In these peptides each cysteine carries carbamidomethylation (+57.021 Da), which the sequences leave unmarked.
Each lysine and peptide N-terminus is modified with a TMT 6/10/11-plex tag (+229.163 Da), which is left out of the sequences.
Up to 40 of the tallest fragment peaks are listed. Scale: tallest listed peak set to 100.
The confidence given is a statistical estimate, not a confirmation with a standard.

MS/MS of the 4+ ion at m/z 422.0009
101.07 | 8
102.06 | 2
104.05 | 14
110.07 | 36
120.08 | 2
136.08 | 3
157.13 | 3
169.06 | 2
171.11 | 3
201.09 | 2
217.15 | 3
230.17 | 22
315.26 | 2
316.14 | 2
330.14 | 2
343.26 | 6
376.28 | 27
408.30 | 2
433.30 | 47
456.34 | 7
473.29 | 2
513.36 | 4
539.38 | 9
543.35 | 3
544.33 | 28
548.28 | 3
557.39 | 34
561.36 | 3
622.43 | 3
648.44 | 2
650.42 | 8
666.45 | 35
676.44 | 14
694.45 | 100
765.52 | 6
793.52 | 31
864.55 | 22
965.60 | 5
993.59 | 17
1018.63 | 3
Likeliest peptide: ILTHVAEMQGK - firm
Mods: only the fixed ones
Precursor error: -0.2 ppm
Intensity explained: 92%
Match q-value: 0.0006
Observed mass: 1683.974 Da
Order taken from the database: none
Peak assignments: 376.28 y1+, 433.30 y2+, 217.15 y2++, 561.36 y3+, 343.26 b1+, 456.34 b2+, 557.39 b3+, 694.45 b4+, 793.52 b5+, 864.55 b6+, 993.59 b7+, 543.35 y3-H2O+, 544.33 y3-NH3+, 539.38 b3-H2O+, 676.44 b4-H2O+, 315.26 a1+, 666.45 a4+, 765.52 a5+, 965.60 a7+, 171.11 internal VA, 201.09 internal AE, 101.07 imm Q, 102.06 imm E, 104.05 imm M, 110.07 imm H, 230.17 cleaved tag

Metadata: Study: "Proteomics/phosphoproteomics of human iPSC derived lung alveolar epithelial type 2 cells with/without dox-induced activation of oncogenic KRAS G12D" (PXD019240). The sample is from Homo sapiens. Sample conditions: strain: iPSC line with NKX2-1 GFP and SFTPC tdTomato reporters; material: iPSC-derived alveolar epithelial type 2 cells; genotype: doxycycline-inducible KRAS G12D in AAVS1; extract: whole proteome; tmt mix: doxycycline vs vehicle. Protease: trypsin. The instrument used was Q Exactive HF-X. The peak lists were processed by MaxQuant, which moves fragments of known charge to their 1+ m/z.